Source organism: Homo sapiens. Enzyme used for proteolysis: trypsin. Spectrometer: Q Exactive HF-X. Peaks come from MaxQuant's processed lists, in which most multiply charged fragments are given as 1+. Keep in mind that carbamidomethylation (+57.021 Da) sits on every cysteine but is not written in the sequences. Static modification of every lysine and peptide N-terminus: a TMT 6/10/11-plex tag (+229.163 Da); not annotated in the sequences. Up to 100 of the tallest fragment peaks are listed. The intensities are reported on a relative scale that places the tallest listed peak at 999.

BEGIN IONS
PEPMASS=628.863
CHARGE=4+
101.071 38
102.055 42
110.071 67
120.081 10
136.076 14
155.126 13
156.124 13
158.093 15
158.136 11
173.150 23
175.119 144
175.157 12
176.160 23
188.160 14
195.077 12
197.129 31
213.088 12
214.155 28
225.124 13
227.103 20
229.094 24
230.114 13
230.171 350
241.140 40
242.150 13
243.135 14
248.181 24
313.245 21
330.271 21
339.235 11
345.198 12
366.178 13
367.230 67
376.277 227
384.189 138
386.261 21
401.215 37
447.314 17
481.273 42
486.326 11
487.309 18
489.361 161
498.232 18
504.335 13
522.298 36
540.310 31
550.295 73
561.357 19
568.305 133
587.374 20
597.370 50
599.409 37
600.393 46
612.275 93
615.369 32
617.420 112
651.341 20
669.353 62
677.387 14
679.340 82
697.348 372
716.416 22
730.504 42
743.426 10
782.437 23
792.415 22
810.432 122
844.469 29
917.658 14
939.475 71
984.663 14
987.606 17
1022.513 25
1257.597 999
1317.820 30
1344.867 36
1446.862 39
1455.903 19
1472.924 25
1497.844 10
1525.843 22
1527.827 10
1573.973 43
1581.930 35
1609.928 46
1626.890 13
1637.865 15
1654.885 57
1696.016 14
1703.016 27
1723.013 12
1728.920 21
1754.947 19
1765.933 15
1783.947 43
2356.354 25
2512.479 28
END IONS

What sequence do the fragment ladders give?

The precursor at m/z 628.863, charge 4+, has a neutral mass of 2511.423 Da.

The y series goes from the C-terminus, and its starting value is water plus a proton (19.018):
y1 376.277: +357.259 = K(+229.16)
y2 489.361: +113.084 = L/I
y3 617.420: +128.059 = Q
y4 730.504: +113.084 = L/I
y6 987.606: +257.102 = a gap (could be A + W, or C(+57.02) + P, or E + Q, in either order)
y7 1344.867: +357.261 = K(+229.16)
y8 1472.924: +128.057 = Q
y9 1573.973: +101.049 = T
y10 1703.016: +129.043 = E
Intact peptide (MH+) less the final y ion: 809.41 = unidentified residues

b-ion ladder, read starting at the N-terminus, from a single proton (1.007):
b1 367.230: +366.223 = H with the terminal +229.16
b2 481.273: +114.043 = N
b3 568.305: +87.032 = S
b4 697.348: +129.043 = E
b5 810.432: +113.084 = L/I
b6 939.475: +129.043 = E
b 1525.843: +586.368 = unidentified residues
b 1654.885: +129.042 = E

Joining the ladders at b 1654.885 and y 730.504: 128.05 = Q

Result: HNSELETQKEQIQLK, 2511.427 Da (calculated). Telling L from I takes more than these masses.

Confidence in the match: secure, 99%
Fragment assignments: 101.071 -> immonium Q; 102.055 -> immonium E; 110.071 -> immonium H; 230.171 -> intact tag; 241.140 -> b2(2+); 339.235 -> a1; 367.230 -> b1; 376.277 -> y1; 481.273 -> b2; 489.361 -> y2; 540.310 -> a3; 550.295 -> b3-18; 568.305 -> b3; 587.374 -> TQK internal; 599.409 -> y3-18; 600.393 -> y3-17; 615.369 -> QKE internal; 617.420 -> y3; 669.353 -> a4; 679.340 -> b4-18; 697.348 -> b4; 716.416 -> ETQK internal; 730.504 -> y4; 743.426 -> QKEQ internal; 782.437 -> a5; 792.415 -> b5-18; 810.432 -> b5; 939.475 -> b6; 987.606 -> y6; 1022.513 -> b7-18; 1344.867 -> y7; 1455.903 -> y8-17; 1472.924 -> y8; 1497.844 -> a9; 1525.843 -> b9; 1573.973 -> y9; 1626.890 -> a10; 1637.865 -> b10-17; 1654.885 -> b10; 1703.016 -> y10